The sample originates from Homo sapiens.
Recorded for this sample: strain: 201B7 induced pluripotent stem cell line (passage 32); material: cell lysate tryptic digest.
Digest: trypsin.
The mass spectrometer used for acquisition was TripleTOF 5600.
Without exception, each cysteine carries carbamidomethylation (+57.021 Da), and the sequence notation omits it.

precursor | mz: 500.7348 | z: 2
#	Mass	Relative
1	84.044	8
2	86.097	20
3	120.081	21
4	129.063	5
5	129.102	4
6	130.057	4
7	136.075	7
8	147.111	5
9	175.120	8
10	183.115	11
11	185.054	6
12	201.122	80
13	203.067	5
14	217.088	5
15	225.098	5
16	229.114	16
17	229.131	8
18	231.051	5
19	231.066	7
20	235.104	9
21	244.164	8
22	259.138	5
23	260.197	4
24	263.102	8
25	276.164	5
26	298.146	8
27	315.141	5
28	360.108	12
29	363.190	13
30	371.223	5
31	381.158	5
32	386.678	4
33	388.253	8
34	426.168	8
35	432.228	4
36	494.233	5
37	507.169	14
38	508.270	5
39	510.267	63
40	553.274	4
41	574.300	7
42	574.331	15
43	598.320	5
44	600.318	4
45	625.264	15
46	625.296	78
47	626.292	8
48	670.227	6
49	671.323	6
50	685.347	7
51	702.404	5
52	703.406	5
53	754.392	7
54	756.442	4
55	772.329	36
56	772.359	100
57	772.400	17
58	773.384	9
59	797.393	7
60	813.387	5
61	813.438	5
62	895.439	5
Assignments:
y1 175.120
y2 276.164
y4 510.267
y5 625.296
y6 772.359
y6(2+) 386.678
b2 229.114
y2-NH3 259.138
a2 201.122
internal FD 263.102
immonium L/I 86.097
immonium F 120.081
Putative IDs:
1. DLFDFSTR - 0.99
Mods: none; Calculated mass: 999.4662 Da; Precursor error: -11.1 ppm; Share of listed intensity explained: 52%; Backbone bonds with an ion: 5 of 7; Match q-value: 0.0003; Species: Homo sapiens; Precursor neutral mass: 999.455 Da; Order not fixed by the main ion series: D1-L2, F5-S6